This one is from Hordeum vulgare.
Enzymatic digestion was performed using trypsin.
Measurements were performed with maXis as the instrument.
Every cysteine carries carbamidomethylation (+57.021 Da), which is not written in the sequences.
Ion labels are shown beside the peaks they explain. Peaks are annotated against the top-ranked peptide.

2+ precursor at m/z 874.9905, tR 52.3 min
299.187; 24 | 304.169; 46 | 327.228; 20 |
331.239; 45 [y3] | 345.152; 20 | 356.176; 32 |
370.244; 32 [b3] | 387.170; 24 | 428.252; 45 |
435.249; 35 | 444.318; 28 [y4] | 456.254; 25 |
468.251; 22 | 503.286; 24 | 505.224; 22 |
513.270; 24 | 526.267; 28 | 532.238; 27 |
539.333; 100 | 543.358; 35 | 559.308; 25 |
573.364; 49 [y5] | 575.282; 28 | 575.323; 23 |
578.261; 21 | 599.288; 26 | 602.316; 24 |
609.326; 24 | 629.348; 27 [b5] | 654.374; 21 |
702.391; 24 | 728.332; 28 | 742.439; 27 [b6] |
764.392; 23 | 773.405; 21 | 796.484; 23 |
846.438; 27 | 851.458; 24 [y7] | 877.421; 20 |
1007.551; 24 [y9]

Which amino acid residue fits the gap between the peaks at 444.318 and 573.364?
It works out to 129.046, which fits glutamate (E) (residue mass 129.043).

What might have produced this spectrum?
  KLQQMLGVYDEILAK: 99%

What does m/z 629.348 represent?
m/z 629.348 corresponds to b5, i.e. the first 5 residues (KLQQM), charge 1+.

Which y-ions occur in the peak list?
y3, y4, y5, y7 and y9.